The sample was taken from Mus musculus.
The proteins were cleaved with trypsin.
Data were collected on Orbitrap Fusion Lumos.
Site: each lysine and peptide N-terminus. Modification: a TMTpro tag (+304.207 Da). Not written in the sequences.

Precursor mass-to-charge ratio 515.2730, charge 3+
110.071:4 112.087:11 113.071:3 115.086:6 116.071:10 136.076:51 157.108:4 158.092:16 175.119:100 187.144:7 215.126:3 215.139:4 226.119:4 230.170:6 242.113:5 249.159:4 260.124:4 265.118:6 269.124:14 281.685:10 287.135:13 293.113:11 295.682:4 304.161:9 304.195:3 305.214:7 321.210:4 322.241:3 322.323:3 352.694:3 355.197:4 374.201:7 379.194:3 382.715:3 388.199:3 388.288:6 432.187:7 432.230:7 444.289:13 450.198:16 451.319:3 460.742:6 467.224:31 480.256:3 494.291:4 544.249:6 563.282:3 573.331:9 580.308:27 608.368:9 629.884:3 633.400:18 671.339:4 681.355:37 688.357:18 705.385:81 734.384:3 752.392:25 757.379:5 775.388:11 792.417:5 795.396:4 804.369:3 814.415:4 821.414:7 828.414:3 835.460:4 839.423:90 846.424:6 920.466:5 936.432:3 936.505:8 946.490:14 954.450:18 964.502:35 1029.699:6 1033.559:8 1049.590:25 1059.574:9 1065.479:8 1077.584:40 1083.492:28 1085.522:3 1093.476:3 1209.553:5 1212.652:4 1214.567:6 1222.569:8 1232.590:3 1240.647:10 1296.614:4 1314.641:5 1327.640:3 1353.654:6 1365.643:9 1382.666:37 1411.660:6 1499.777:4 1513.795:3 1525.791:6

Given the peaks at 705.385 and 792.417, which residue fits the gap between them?
The difference is 87.032, which corresponds to serine (S), residue mass 87.032.

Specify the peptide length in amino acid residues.
The peptide is 10 residues long.

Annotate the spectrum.
  175.12 y1 +R
  304.16 y2 +E
  467.22 y3 +Y
  580.31 y4 +L
  681.36 y5 +T
  752.39 y6 +A
  839.42 y7 +S
  954.45 y8 +D
  1083.49 y9 +E
  295.68 b2++ +RE
  705.39 b3 +D
  792.42 b4 +S
  432.23 b5++ +A
  964.50 b6 +T
  1077.58 b7 +L
  1240.65 b8 +Y
  157.11 y1-H2O
  158.09 y1-NH3
  287.14 y2-NH3
  450.20 y3-NH3
  563.28 y4-NH3
  734.38 y6-H2O
  821.41 y7-H2O
  936.43 y8-H2O
  1065.48 y9-H2O
  573.33 b2-NH3
  688.36 b3-NH3
  775.39 b4-NH3
  388.20 b4-NH3++
  846.42 b5-NH3
  946.49 b6-H2O
  1059.57 b7-H2O
  936.51 a6
  1049.59 a7
  1212.65 a8
  187.14 internal TL-CO
  215.14 internal TL
  242.11 internal SAT-H2O
  260.12 internal SAT
  265.12 internal YE-CO
  293.11 internal YE
  112.09 immonium R-NH3
  136.08 immonium Y
  305.21 cleaved tag

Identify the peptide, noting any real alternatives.
REDSATLYER
Conf.: 0.99

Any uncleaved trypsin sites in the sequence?
1 left uncut: after R1.

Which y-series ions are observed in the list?
y1, y2, y3, y4, y5, y6, y7, y8 and y9.

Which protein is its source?
Dimethylglycine dehydrogenase, mitochondrial (Dmgdh, Q9DBT9), residues 681 to 690.